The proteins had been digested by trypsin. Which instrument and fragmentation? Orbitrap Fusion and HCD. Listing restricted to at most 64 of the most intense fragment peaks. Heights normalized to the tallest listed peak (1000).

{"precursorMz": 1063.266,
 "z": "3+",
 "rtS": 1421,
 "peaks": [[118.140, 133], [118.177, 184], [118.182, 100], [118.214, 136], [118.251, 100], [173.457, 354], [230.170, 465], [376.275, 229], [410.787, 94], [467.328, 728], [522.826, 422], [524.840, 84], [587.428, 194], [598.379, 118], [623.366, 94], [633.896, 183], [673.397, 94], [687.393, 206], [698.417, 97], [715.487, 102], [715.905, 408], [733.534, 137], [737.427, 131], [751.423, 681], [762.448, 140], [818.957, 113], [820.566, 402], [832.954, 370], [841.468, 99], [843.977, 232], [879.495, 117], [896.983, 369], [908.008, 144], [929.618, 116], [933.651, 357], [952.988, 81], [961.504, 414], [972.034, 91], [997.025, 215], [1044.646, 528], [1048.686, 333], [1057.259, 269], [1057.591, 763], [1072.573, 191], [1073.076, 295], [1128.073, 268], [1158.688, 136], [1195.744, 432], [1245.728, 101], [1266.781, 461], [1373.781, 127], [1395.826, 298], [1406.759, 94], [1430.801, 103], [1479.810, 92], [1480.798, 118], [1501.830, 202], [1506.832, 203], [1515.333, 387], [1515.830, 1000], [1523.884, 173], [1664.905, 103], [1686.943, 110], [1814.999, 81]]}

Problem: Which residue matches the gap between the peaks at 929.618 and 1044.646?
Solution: Peak-to-peak difference 115.028; matches aspartate (D), residue mass 115.027.

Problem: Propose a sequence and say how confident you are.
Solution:
#1 [+229.1629]-K[+229.1629]QTIDNSQGAYQEAFDISK[+229.1629]K[+229.1629]: near certain, 99%

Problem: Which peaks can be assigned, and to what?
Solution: 230.17: intact tag | 376.28: y1 | 410.79: y3^2 | 467.33: y4^2 | 522.83: b5^2 | 524.84: y5^2 | 587.43: b1 | 598.38: y6^2 | 623.37: b7^2 | 633.90: y7^2 | 687.39: b8^2 | 698.42: y8^2 | 715.49: b2 | 715.91: b9^2 | 733.53: y2 | 751.42: b10^2 | 762.45: y9^2 | 820.57: y3 | 832.95: b11^2 | 843.98: y10^2 | 879.50: y11^2 | 896.98: b12^2 | 908.01: y12^2 | 929.62: b4 | 933.65: y4 | 952.99: b13-NH3^2 | 961.50: b13^2 | 972.03: y13^2 | 997.03: b14^2 | 1044.65: b5 | 1048.69: y5 | 1057.26: precursor-H2O^3 | 1057.59: precursor-NH3^3 | 1072.57: y15^2 | 1073.08: y15^2 iso1 | 1128.07: b16^2 | 1158.69: b6 | 1195.74: y6 | 1245.73: b7 | 1266.78: y7 | 1373.78: b8 | 1395.83: y8 | 1406.76: b19^2 | 1430.80: b9 | 1501.83: b10 | 1523.88: y9 | 1664.91: b11 | 1686.94: y10 | 1815.00: y12

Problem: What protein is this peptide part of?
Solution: 14-3-3 protein theta (YWHAQ, P27348), residues 139 to 158.

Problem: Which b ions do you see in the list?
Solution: b1, b2, b4, b5, b6, b7, b8, b9, b10, b11, b12, b13, b14, b16 and b19.

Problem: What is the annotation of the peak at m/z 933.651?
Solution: The annotation at m/z 933.651 is y4, which stands for the last 4 residues (ISKK), charge 1+.

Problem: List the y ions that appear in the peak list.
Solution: y1, y2, y3, y4, y5, y6, y7, y8, y9, y10, y11, y12, y13 and y15.